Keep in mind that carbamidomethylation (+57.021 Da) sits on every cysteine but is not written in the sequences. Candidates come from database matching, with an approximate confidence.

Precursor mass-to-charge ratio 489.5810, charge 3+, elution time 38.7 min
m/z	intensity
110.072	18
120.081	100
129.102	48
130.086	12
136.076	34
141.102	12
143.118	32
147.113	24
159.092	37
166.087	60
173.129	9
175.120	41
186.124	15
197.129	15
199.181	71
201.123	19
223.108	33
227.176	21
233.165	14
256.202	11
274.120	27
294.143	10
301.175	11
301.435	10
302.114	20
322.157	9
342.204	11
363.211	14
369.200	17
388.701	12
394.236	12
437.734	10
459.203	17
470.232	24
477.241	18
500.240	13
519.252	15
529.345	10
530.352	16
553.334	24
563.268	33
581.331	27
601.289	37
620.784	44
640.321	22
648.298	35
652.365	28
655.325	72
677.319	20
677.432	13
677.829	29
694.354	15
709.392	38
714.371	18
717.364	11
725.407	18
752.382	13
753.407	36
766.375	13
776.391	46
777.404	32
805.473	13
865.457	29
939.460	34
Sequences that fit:
1. ILDWYKENTER | confident
PTMs: none
Formula: C66H99N17O21
Monoisotopic mass: 1465.7201 Da
Precursor mass error: +0.7 ppm
Bonds covered: 8 of 10
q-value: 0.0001
Protein's organism: Danio rerio
Neutral mass: 1465.721 Da
Order taken from the database: N8-E10
Peaks accounted for: {"136.076": "immonium Y", "159.092": "immonium W", "175.120": "y1", "199.181": "a2", "227.176": "b2", "342.204": "b3", "388.701": "y6++", "470.232": "y7++", "519.252": "y4", "563.268": "y8++", "620.784": "y9++", "648.298": "y5", "677.319": "y10++", "776.391": "y6", "939.460": "y7"}

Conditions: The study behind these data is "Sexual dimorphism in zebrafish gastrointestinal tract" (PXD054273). The sample under study is from Danio rerio. Sample conditions: material: gastrointestinal tract. Peptides were produced with trypsin as the protease. Mass spectrometer: Q Exactive HF. Fragmentation method: HCD.